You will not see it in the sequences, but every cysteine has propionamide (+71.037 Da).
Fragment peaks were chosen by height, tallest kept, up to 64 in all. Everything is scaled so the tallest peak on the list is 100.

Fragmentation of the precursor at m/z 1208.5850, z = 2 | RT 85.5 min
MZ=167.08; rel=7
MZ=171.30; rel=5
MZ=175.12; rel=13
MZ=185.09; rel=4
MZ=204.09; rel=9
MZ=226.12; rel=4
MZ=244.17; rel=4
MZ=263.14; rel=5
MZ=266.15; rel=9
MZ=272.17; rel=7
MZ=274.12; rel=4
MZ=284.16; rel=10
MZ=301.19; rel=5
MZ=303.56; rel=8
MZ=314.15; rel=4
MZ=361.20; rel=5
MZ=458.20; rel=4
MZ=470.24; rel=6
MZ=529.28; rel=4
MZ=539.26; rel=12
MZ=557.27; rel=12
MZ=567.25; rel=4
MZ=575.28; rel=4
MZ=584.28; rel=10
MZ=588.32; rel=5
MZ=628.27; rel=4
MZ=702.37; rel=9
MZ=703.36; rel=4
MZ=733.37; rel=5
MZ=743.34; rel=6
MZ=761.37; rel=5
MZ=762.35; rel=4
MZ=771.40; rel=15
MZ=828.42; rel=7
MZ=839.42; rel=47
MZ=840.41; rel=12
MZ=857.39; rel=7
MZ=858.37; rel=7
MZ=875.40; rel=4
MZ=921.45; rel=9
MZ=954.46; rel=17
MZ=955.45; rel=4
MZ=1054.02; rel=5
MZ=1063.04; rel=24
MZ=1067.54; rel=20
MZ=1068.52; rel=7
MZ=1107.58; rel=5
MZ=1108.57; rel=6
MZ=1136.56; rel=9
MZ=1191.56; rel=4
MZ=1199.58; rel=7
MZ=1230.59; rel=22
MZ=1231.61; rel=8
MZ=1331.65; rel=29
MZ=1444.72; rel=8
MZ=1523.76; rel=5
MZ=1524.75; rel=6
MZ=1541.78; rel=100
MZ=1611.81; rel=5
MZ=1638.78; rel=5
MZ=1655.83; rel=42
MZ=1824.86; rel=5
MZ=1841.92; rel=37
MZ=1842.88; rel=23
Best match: GSFPSVWNPITYLDHNNLWR, fairly confident
Modified residues: none
Theoretical neutral mass: 2415.1760 Da
Precursor mass error: -8.5 ppm
Intensity explained: 80%
Bond coverage: 15 of 19
Species: Bos taurus
Residues whose order the peaks leave open: G1-S2, P4-V6, N17-L18
Fragment annotation:
1541.78 y12
839.42 y6
1655.83 y13
1841.92 y14
1331.65 y10
1063.04 y17++
1230.59 y9
1067.54 y8
954.46 y7
771.40 y12++
175.12 y1
557.27 b6-H2O
284.16 internal-PSV
584.28 internal-PSVWN
702.37 y5
266.15 internal-PSV-H2O
1136.56 y18++
921.45 y14++
1444.72 y11
167.08 internal-PS-H2O
1199.58 precursor-H2O++
858.37 b8-NH3
828.42 y13++
857.39 b8-H2O
1068.52 b10-NH3
470.24 internal-PSVW
1524.75 y12-NH3
743.34 b7-H2O
1638.78 y13-NH3
1054.02 y17-H2O++
361.20 y2
588.32 y4
1824.86 y14-NH3
761.37 b7
1523.76 y12-H2O
733.37 a7
185.09 internal-PS
955.45 b9-NH3
875.40 b8
274.12 b3-H2O
575.28 b6
458.20 b5-H2O

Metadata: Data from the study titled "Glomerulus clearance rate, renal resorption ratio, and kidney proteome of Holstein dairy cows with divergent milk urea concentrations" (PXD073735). The material is from Bos taurus. Sample conditions: strain: German Holstein; material: kidney cortex and medulla; medium: total mixed ration, 15% crude protein. Protease used: trypsin. Instrument: Q Exactive HF.